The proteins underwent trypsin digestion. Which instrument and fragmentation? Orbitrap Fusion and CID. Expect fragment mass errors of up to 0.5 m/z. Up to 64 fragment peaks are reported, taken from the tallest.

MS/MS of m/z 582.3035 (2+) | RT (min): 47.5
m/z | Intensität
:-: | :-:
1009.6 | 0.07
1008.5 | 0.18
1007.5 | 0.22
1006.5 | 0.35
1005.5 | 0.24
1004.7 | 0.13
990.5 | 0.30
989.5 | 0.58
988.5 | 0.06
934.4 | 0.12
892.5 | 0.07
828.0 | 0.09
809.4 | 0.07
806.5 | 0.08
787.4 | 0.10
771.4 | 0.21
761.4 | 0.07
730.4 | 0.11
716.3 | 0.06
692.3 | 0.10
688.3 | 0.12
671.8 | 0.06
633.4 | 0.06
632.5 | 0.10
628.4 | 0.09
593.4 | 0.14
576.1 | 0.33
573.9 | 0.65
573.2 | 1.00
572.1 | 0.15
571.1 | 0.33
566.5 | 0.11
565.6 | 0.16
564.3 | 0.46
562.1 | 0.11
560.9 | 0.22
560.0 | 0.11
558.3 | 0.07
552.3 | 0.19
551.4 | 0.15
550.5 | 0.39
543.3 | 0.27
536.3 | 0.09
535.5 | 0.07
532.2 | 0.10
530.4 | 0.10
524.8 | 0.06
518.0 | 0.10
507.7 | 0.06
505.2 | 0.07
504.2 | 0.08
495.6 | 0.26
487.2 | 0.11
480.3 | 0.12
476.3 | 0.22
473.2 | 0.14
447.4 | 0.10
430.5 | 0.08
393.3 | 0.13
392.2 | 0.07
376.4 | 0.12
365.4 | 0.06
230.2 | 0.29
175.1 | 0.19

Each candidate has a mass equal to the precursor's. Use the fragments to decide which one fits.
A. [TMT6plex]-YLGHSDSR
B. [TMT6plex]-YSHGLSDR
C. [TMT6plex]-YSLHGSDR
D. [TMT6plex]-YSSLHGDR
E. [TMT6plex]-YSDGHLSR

Select C ([TMT6plex]-YSLHGSDR). Matched b and y ions: 6 for A, 7 for B, 11 for C, 6 for D and 6 for E.

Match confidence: 95%
What each peak is: y1 at 175.1 | b1 at 393.3 | b2 at 480.3 | y5 at 571.1 | y5+i at 572.1 | p-H2O²⁺ at 573.2 | b3 at 593.4 | b4 at 730.4 | y7 at 771.4 | b5 at 787.4 | b7 at 989.5 | b7+i at 990.5